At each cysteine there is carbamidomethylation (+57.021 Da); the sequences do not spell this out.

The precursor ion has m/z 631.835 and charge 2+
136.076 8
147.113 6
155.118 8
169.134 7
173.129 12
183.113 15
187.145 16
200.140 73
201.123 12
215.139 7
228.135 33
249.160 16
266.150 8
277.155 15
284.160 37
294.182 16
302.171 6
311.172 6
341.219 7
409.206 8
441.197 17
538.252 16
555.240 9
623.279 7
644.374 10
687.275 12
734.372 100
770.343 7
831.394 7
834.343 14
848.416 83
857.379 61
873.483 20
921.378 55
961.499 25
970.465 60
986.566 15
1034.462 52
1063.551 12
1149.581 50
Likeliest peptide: ISTINPVEDFK 99%
Modified residues: none
Explained intensity: 59%
Backbone bonds with an ion: 9 of 10
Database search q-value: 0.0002
Observed mass: 1261.655 Da
Ion assignments: [(147.113, "y1"), (294.182, "y2"), (409.206, "y3"), (538.252, "y4"), (734.372, "y6"), (848.416, "y7"), (961.499, "y8"), (1149.581, "y10"), (201.123, "b2"), (302.171, "b3"), (277.155, "y2-NH3"), (831.394, "y7-NH3"), (183.113, "b2-H2O"), (284.160, "b3-H2O"), (173.129, "a2"), (187.145, "internal TI-CO"), (200.140, "internal IN-CO"), (215.139, "internal TI"), (228.135, "internal IN"), (311.172, "internal NPV"), (441.197, "internal PVED")]

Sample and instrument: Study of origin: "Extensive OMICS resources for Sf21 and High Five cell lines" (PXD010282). Species in the dataset: Spodoptera frugiperda and Trichoplusia ni. Digestion enzyme: trypsin. The peak lists were processed by MaxQuant, which moves fragments of known charge to their 1+ m/z.